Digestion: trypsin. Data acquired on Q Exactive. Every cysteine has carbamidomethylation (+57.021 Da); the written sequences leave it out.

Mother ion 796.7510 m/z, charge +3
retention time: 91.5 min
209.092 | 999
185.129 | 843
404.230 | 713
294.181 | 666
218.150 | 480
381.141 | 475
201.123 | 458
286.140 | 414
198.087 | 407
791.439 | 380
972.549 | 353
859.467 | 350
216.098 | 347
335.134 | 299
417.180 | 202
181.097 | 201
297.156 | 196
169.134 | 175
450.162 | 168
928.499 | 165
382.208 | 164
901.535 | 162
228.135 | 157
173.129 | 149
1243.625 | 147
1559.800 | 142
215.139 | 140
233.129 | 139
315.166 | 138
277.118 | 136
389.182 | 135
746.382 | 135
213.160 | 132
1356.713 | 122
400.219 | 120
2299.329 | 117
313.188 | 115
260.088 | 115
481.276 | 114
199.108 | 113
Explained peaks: y2 +AK at 218.150, y3 +W at 404.230, y6 +NVE at 746.382, y7 +L at 859.467, y8 +I at 972.549, b2 +AI at 185.129, b3 +Q at 313.188, b4 +S at 400.219, b17^2 at 928.499, y2-NH3 at 201.123, b4-H2O at 382.208, b5-H2O at 481.276, internal QSV-H2O at 297.156, internal QSV at 315.166
Leading candidate: AIQSVQGFGYDHLILNVEWAK
Certainty: 0.90
Precursor error: +1.6 ppm
Backbone bonds with an ion: 9 of 20
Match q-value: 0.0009